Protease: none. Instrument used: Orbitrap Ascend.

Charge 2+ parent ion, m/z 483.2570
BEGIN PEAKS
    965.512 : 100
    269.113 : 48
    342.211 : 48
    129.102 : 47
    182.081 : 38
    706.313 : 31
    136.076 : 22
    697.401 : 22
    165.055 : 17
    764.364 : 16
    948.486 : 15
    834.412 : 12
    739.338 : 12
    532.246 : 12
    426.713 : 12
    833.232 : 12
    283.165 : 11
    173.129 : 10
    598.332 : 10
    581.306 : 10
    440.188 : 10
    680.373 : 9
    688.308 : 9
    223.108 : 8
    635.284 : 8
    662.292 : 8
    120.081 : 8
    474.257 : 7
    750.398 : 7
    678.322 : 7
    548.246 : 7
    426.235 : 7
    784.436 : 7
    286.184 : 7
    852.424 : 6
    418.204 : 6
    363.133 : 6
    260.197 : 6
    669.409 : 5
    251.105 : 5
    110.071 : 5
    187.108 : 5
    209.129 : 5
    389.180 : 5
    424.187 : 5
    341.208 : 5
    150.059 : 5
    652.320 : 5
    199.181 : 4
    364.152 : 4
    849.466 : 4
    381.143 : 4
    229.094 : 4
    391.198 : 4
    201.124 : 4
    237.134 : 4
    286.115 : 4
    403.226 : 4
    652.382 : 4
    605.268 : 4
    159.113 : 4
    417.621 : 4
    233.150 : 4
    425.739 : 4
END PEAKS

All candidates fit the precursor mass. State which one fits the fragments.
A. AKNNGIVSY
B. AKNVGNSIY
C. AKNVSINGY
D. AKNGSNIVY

Answer A: AKNNGIVSY.

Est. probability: 98%
Ion assignments: y1 182.081, y2 269.113, b6 598.332, b7 697.401, b8 784.436, y2-H2O 251.105, b6-NH3 581.306, b7-NH3 680.373, a3 286.184, a7 669.409, p-H2O^2 474.257, p 965.512, internal NNG 286.115, imm. Y 136.076